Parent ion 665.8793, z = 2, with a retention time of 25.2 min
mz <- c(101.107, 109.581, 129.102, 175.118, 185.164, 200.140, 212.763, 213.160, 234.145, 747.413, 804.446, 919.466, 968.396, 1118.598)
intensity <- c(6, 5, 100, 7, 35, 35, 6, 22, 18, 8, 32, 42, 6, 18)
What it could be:
1. LVAKDGPYAQLR (good, 90%)
Elemental formula: C60H99N17O17 | Monoisotopic mass: 1329.7405 Da | Precursor error: +2.7 ppm | Intensity explained: 60% | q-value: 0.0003
Peaks accounted for:
919.466: y8+
185.164: a2+
200.140: internal AK
804.446: y7+
213.160: b2+
1118.598: y10+
747.413: y6+
175.118: y1+
101.107: imm. K

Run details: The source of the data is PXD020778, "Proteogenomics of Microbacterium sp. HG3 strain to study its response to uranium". Sample from Microbacterium sp. Conditions of this sample: strain: HG3. Digestion: trypsin. Recorded on Q Exactive HF.